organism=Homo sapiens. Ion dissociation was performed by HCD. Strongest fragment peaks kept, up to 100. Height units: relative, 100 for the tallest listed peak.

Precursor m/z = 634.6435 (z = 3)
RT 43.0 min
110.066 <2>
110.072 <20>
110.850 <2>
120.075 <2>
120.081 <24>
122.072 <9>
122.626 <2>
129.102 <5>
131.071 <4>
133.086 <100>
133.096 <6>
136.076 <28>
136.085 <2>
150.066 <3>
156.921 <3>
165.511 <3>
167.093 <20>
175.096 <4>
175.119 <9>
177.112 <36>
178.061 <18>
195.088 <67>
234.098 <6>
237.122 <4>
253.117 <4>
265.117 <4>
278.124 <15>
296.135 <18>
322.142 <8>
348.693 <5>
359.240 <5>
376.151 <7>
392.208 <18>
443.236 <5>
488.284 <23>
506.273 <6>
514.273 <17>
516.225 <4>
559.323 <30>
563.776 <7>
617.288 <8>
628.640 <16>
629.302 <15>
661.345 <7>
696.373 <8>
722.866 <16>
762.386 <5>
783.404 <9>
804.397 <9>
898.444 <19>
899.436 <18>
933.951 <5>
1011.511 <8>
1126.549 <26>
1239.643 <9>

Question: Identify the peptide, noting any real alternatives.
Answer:
#1 GHTYGFIDLDSHAEALR: very high

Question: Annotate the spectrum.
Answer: 175.119 y1 +R, 359.240 y3 +AL, 488.284 y4 +E, 559.323 y5 +A, 696.373 y6 +H, 348.693 y6++, 783.404 y7 +S, 392.208 y7++, 898.444 y8 +D, 1011.511 y9 +L, 506.273 y9++, 1126.549 y10 +D, 563.776 y10++, 1239.643 y11 +I, 195.088 b2 +GH, 296.135 b3 +T, 516.225 b5 +YG, 278.124 b3-H2O, 167.093 a2, 628.640 p-H2O+++, 237.122 internal-TY-CO, 265.117 internal-TY, 322.142 internal-TYG, 110.072 imm(H), 120.081 imm(F), 136.076 imm(Y)

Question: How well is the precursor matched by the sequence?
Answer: The m/z calculates to 634.6429, so the error is +1.0 ppm.

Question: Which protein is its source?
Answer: RNA-binding protein 6 (RBM6, P78332), residues 698 to 714.